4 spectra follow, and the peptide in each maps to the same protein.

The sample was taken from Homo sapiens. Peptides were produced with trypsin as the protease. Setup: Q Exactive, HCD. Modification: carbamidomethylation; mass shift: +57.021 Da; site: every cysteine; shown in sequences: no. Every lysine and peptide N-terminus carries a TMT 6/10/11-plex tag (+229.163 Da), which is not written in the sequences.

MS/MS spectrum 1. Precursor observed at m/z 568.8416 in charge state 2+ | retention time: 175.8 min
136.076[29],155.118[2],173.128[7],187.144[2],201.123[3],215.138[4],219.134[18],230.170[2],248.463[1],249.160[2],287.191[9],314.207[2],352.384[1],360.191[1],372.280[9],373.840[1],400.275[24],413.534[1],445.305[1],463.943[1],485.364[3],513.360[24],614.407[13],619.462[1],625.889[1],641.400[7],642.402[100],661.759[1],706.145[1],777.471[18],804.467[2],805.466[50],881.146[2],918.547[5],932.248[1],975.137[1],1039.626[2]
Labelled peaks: y2 219.134, b1 287.191, b2 400.275, b3 513.360, b4 642.402, b5 805.466, b6 918.547, y2-H2O 201.123, y3-H2O 314.207, a2 372.280, a3 485.364, a4 614.407, a5 777.471, internal LT-CO 187.144, internal LT 215.138, immonium Y 136.076, tag ion 230.170
Possible sequences:
* GILEYLTV (99%)

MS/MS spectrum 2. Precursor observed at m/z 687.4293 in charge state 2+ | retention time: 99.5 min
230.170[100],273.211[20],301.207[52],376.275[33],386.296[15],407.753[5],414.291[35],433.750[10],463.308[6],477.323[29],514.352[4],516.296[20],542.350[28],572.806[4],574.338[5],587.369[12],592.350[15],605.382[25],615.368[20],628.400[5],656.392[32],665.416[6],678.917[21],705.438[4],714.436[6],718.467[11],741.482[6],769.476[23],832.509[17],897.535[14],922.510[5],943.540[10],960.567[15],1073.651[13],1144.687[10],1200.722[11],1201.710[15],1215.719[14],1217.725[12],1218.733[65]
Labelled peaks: y1 376.275, y2 477.323, y3 605.382, y4 718.467, y5 832.509, y6 960.567, y7 1073.651, b1 301.207, b2 414.291, b3 542.350, b4 656.392, b5 769.476, b6 897.535, y3-H2O 587.369, y5-H2O++ 407.753, y6-NH3 943.540, a1 273.211, a2 386.296, a3 514.352, a4 628.400, a5 741.482, parent-NH3++ 678.917, tag ion 230.170
Possible sequences:
* ALQNLQTK (99%)

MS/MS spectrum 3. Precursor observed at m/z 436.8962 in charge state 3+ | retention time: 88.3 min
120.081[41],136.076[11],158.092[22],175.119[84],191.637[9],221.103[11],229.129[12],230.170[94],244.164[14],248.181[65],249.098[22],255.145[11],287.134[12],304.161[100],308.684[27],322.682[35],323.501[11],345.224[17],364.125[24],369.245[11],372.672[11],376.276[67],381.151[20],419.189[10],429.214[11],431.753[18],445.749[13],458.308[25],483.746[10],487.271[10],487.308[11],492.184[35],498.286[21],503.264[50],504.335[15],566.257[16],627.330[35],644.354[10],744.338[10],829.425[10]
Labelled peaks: y1 175.119, y2 304.161, y3 419.189, y4 566.257, b3 644.354, b3++ 322.682, b5++ 445.749, b6++ 503.264, y1-NH3 158.092, y2-NH3 287.134, b2-NH3 498.286, b3-NH3 627.330, immonium F 120.081, tag ion 230.170
Possible sequences:
* REEVFDER (99%)

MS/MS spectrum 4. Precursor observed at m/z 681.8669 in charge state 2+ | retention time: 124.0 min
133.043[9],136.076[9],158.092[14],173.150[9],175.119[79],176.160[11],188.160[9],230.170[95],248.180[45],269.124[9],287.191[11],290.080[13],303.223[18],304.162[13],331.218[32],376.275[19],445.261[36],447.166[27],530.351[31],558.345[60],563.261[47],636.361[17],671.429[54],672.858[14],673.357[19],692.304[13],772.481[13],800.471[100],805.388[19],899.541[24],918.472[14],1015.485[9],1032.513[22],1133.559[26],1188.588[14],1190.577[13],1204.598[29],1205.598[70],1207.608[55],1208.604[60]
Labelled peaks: y1 175.119, y2 304.162, y4 563.261, y5 692.304, y6 805.388, y7 918.472, y8 1032.513, b1 331.218, b2 445.261, b3 558.345, b4 671.429, b5 800.471, b6 899.541, y1-NH3 158.092, y3-NH3 447.166, y8-NH3 1015.485, a1 303.223, a3 530.351, a5 772.481, parent-H2O++ 672.858, parent-NH3++ 673.357, internal CE 290.080, immonium C(cam) 133.043, tag ion 230.170
Possible sequences:
* TNLLQ[Deamidated]VCER (99%)

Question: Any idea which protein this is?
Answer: Vinculin (VCL, P18206).

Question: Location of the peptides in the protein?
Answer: GILEYLTV (140-147), ALQNLQTK (469-476), REEVFDER (622-629), TNLLQVCER (1047-1055).

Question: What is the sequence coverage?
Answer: Coverage = 33/1134 residues = 3%.